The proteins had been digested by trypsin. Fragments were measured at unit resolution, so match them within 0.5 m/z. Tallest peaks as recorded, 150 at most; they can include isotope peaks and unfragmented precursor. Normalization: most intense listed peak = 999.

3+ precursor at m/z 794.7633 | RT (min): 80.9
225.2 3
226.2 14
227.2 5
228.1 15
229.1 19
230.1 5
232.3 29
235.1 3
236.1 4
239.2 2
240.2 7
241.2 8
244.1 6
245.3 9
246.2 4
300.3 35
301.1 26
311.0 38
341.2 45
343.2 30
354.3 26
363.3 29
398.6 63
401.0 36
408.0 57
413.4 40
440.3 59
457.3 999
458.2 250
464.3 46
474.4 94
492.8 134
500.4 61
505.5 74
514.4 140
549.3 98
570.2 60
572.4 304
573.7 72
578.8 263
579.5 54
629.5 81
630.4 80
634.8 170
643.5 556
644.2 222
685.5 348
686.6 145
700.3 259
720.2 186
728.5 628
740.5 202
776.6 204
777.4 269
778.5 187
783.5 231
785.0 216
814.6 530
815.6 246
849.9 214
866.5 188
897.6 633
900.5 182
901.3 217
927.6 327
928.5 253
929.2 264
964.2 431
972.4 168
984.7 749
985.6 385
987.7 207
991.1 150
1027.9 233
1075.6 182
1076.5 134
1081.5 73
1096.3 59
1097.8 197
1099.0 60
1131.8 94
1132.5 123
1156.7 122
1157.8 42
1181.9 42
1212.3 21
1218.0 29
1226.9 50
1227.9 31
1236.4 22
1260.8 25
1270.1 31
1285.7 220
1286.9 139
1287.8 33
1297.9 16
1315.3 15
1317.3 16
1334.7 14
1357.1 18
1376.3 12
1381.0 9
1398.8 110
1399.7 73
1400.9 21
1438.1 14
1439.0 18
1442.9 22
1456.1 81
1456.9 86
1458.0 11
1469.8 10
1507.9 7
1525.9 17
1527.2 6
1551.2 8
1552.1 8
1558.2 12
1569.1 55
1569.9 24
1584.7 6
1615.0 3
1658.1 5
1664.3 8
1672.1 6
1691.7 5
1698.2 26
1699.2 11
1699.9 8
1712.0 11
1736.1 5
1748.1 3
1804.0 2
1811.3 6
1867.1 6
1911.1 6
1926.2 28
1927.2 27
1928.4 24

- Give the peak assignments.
  y(2): 232.3
y(4): 457.3
y(5): 572.4
y(6): 685.5
y(7): 814.6
y(7)++: 408.0
y(8): 927.6
y(8)++: 464.3
y(9): 984.7
y(9)++: 492.8
y(10): 1097.8
y(10)++: 549.3
y(11): 1226.9
y(14): 1525.9
b(9)++: 514.4
b(10): 1156.7
b(10)++: 578.8
b(11): 1285.7
b(11)++: 643.5
b(12): 1398.8
b(12)++: 700.3
b(13)++: 728.5
b(14)++: 785.0
b(17): 1926.2
y(4)-NH3: 440.3
a(4): 474.4
y(4) iso1: 458.2
y(6) iso1: 686.6
y(7) iso1: 815.6
y(9) iso1: 985.6
y(10) iso1: 1099.0
b(10) iso1: 1157.8
y(11) iso1: 1227.9
b(11) iso1: 1286.9
b(12) iso1: 1399.7
b(17) iso1: 1927.2

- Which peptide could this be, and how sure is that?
    RPFTQNLGLEELGIELDPKGR - 99%

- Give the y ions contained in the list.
  y2, y4, y5, y6, y7, y8, y9, y10, y11 and y14.

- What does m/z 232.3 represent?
  Ion y(2) is the peak at m/z 232.3: the last 2 residues (GR), charge 1+.

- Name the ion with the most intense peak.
  The annotation at m/z 457.3 is y(4), which stands for the last 4 residues (PKGR), charge 1+.

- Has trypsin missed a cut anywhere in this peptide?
  Total missed: 1 (after K19).